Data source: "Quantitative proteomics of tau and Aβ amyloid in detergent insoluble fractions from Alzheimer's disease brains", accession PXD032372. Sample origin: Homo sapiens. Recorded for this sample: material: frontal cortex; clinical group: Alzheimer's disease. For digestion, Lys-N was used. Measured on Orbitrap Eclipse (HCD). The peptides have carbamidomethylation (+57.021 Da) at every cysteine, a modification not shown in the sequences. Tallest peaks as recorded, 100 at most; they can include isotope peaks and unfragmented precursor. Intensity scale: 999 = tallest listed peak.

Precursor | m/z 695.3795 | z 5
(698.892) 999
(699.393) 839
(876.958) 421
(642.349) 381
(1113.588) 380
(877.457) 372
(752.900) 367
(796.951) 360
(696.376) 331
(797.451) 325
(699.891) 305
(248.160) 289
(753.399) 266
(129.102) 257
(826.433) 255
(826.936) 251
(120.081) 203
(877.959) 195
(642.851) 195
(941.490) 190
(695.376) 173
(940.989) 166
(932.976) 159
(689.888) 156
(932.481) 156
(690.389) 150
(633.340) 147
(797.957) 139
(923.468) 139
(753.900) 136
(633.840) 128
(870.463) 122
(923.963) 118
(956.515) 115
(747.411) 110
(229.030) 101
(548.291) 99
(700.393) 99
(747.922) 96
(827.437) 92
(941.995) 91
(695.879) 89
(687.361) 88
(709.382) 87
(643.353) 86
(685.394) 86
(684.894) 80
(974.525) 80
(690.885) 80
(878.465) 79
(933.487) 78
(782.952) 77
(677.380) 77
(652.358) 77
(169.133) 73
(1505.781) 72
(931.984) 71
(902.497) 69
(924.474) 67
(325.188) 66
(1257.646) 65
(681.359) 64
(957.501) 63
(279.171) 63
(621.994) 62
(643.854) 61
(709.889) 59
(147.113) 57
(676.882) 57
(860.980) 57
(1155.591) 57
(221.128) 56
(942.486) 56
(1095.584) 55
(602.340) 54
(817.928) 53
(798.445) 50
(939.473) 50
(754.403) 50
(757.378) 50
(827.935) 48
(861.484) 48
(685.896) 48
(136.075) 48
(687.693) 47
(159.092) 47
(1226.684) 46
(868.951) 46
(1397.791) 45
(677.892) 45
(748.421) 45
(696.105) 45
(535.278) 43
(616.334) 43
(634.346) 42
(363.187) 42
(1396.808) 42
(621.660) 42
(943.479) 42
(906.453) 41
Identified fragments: 147.113: y1 | 248.160: y2 | 363.187: y3 | 652.358: y11^2+ | 709.382: y12^2+ | 752.900: y13^2+ | 826.433: y14^2+ | 876.958: y15^2+ | 940.989: y16^2+ | 1095.584: y19^2+ | 535.278: b9^2+ | 642.349: b11^2+ | 698.892: b12^2+ | 747.411: b13^2+ | 796.951: b14^2+ | 860.980: b15^2+ | 129.102: y1-H2O | 932.481: y8-NH3 | 817.928: y14-NH3^2+ | 931.984: y16-H2O^2+ | 169.133: b3-H2O^2+ | 633.340: b11-H2O^2+ | 689.888: b12-H2O^2+ | 902.497: b16-H2O^2+ | 695.376: parent^5+ | 325.188: internal-PVQ | 120.081: F immonium | 633.840: b11-H2O^2+ 13C | 634.346: b11-H2O^2+ 13C2 | 642.851: b11^2+ 13C | 643.353: b11^2+ 13C2 | 643.854: b11^2+ 13C3 | 690.389: b12-H2O^2+ 13C | 690.885: b12-H2O^2+ 13C2 | 699.393: b12^2+ 13C | 699.891: b12^2+ 13C2 | 700.393: b12^2+ 13C3 | 709.889: y12^2+ 13C | 753.399: y13^2+ 13C | 753.900: y13^2+ 13C2 | 754.403: y13^2+ 13C3 | 797.451: b14^2+ 13C | 797.957: b14^2+ 13C2 | 826.936: y14^2+ 13C | 827.437: y14^2+ 13C2 | 827.935: y14^2+ 13C3 | 861.484: b15^2+ 13C | 877.457: y15^2+ 13C | 877.959: y15^2+ 13C2 | 878.465: y15^2+ 13C3 | 933.487: y8-NH3 13C | 941.490: y16^2+ 13C | 941.995: y16^2+ 13C2
Rank 1: KLLEGEENRITIPVQTFSNLQIRETSLDTK (very high)
Matched intensity: 72%
Backbone bonds with an ion: 13 of 29
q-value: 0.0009
Organism: Homo sapiens
Observed mass: 3471.861 Da
Residues whose order the peaks leave open: K1-R9, I10-T11, L20-L27